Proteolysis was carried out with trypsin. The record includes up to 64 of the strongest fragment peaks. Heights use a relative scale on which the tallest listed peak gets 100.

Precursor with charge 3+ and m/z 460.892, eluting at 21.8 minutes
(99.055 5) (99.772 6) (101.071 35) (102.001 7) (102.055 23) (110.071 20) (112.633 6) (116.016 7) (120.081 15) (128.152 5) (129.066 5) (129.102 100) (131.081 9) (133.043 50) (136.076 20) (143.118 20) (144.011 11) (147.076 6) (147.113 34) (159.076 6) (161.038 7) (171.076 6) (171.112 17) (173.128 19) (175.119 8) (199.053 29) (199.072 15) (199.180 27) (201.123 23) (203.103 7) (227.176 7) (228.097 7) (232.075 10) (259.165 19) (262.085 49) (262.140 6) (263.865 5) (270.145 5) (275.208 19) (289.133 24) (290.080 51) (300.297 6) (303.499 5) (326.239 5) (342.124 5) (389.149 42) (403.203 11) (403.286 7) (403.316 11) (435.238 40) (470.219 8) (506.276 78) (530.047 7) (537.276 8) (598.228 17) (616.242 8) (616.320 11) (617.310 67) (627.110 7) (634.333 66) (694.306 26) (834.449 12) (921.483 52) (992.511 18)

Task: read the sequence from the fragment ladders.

The neutral mass is 1379.654 Da for the 3+ precursor at m/z 460.892.

y series, read from the C-terminus, beginning at water plus a proton (19.018):
y1 147.113: +128.095 = K
y2 275.208: +128.095 = K
y3 435.238: +160.030 = C(+57.02)
y4 506.276: +71.038 = A
y5 634.333: +128.057 = Q
y7 834.449: +200.116 = possibly L/I + S, or T + V (order not shown)
y8 921.483: +87.034 = S
y9 992.511: +71.028 = A
Intact peptide (MH+) less the final y ion: 388.15 = a stretch of undetermined residues

Reading the b ions from the N-terminus, with a proton (1.007) as the start:
b2 290.080: +289.073 = possibly C(+57.02) + E (order not shown)
b3 389.149: +99.069 = V

These singly charged ions give only part of the sequence: <289.073>VAS<200.116>QAC[Carbamidomethyl]KK.

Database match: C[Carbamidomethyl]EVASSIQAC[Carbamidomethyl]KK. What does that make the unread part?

C[Carbamidomethyl]E accounts for the 289.073 gap (calc. 289.073).
SI accounts for the 200.116 gap (calc. 200.116).
The peptide's calculated mass is 1379.654 Da.

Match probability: 99%
Annotated peaks:
* 147.113 = y1
* 275.208 = y2
* 435.238 = y3
* 506.276 = y4
* 634.333 = y5
* 834.449 = y7
* 921.483 = y8
* 992.511 = y9
* 290.080 = b2
* 389.149 = b3
* 129.102 = y1-18
* 617.310 = y5-17
* 616.242 = b6-18
* 133.043 = a1
* 262.085 = a2
* 131.081 = internal AS-28
* 143.118 = internal VA-28
* 159.076 = internal AS
* 171.112 = internal VA
* 173.128 = internal SI-28
* 201.123 = internal SI
* 232.075 = internal AC[Carbamidomethyl]
* 289.133 = internal C[Carbamidomethyl]K
* 101.071 = imm. Q
* 102.055 = imm. E